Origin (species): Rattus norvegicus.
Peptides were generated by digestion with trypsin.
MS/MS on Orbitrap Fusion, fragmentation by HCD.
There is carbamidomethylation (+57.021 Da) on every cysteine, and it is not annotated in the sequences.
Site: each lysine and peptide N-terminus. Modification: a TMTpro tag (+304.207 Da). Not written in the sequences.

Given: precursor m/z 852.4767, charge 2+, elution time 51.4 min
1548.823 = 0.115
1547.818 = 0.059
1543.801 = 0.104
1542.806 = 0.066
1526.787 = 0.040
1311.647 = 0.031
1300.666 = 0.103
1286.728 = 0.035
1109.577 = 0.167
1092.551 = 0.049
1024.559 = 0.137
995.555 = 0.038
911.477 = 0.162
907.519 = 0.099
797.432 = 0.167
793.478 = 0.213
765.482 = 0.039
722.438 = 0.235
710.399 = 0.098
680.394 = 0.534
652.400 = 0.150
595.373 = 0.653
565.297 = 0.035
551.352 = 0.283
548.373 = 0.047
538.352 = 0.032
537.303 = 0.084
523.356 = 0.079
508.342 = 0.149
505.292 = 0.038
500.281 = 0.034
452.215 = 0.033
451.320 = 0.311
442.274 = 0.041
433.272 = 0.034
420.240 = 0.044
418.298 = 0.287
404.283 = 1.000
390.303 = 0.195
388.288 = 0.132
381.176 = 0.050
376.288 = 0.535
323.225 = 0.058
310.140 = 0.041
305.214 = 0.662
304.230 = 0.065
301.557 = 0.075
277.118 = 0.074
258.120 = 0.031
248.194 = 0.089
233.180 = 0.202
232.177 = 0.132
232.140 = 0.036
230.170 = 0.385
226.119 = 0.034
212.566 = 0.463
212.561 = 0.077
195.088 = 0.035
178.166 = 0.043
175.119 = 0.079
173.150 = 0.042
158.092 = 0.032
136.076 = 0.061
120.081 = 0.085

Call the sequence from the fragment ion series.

In neutral form, the 2+ precursor at m/z 852.4767 has a mass of 1702.939 Da.

The y ions, taken from the C-terminus, build up from water plus a proton (19.018):
y1 451.320: +432.302 = K(+304.21)
y2 508.342: +57.022 = G
y3 595.373: +87.031 = S
y4 710.399: +115.026 = D
y5 797.432: +87.033 = S
y6 911.477: +114.045 = N
y7 1024.559: +113.082 = L/I
y9 1300.666: +276.107 = a gap that could be E + F
What remains between the final y ion and the whole peptide (MH+)? 403.28 = V with the terminal +304.21

b series, read from the N-terminus, starting from a proton (1.007):
b1 404.283: +403.276 = V with the terminal +304.21
b2 551.352: +147.069 = F
b3 680.394: +129.042 = E
b4 793.478: +113.084 = L/I
b5 907.519: +114.041 = N
b7 1109.577: +202.058 = a gap that could be A + M, or D + S
From the final b ion to the whole peptide (MH+ minus water): 576.36 = residues not identified by this step

Match = VFELNSDSGK, mass (calc.) = 1702.939 Da. Note that the steps do not separate L from I.

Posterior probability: 99%
Fragment assignments: 404.283 [b1]; 305.214 [tag ion]; 595.373 [y3]; 376.288 [a1]; 680.394 [b3]; 451.320 [y1]; 551.352 [b2]; 793.478 [b4]; 1109.577 [b7]; 797.432 [y5]; 911.477 [y6]; 652.400 [a3]; 508.342 [y2]; 1024.559 [y7]; 1300.666 [y9]; 907.519 [b5]; 710.399 [y4]; 120.081 [F immonium]; 523.356 [a2]; 277.118 [int(FE)]; 1092.551 [b7-NH3]; 765.482 [a4]